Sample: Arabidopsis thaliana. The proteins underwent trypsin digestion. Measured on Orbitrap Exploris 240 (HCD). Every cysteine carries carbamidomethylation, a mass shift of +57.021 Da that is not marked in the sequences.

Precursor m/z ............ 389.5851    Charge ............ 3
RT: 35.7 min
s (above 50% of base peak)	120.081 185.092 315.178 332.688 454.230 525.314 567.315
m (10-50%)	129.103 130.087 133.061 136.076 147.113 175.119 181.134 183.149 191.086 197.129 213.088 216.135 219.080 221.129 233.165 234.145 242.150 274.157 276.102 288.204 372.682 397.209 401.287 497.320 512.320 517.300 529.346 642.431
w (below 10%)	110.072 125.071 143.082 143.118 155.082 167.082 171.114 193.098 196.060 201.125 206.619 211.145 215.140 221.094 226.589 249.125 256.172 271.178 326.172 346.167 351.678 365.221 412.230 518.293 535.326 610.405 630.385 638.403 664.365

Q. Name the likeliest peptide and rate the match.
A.
#1 RSAPILQLIR | 99%

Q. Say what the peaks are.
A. {"y1+": 175.119, "y2+": 288.204, "y3+": 401.287, "y4+": 529.346, "y5+": 642.431, "b3+": 315.178, "b4+": 412.230, "b4++": 206.619, "b5+": 525.314, "b6+": 638.403, "y2-NH3+": 271.178, "y4-NH3+": 512.320, "a5+": 497.320, "a6+": 610.405}

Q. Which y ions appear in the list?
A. y1, y2, y3, y4 and y5.

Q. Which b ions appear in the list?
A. b3, b4, b5 and b6.

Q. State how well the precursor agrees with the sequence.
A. Against the calculated m/z of 389.5838, the error is +3.4 ppm.

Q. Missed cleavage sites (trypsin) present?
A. 1 missed: after R1.